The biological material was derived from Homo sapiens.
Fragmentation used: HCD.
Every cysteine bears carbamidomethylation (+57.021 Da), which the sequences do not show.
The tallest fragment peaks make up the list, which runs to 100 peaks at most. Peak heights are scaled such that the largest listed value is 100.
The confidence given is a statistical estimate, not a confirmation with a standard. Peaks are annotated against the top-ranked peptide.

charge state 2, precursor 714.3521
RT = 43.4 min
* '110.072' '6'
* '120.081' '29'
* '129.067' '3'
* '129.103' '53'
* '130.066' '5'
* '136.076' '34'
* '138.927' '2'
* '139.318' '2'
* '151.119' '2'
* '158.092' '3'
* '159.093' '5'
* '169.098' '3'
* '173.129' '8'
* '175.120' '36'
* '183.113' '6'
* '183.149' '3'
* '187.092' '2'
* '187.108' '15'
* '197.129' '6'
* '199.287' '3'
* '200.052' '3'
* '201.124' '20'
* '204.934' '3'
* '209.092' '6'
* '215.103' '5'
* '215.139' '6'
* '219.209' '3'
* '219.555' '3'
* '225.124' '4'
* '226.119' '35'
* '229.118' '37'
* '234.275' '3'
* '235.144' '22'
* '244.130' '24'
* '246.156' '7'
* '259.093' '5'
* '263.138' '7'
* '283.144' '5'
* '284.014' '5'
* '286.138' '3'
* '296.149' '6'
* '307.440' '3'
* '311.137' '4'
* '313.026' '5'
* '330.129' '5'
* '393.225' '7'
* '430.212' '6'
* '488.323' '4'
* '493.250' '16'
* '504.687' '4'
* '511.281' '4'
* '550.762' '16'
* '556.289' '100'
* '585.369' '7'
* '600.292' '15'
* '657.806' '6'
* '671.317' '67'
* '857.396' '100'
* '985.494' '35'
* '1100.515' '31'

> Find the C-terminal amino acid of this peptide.
Arginine, written R.

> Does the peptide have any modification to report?
None.

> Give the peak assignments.
- 120.081: immonium F
- 136.076: immonium Y
- 158.092: y1-NH3
- 159.093: immonium W
- 175.120: y1
- 187.108: int. DV-CO
- 201.124: a2
- 215.103: int. DV
- 229.118: b2
- 244.130: int. DK
- 246.156: y2
- 283.144: int. YF-CO
- 311.137: int. YF
- 330.129: int. DVD
- 393.225: y3
- 430.212: int. DKW
- 493.250: y7++
- 550.762: y8++
- 556.289: y4
- 600.292: y9++
- 657.806: y10++
- 671.317: y5
- 857.396: y6
- 985.494: y7
- 1100.515: y8

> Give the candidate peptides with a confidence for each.
IDVDKWDYFAR - 99%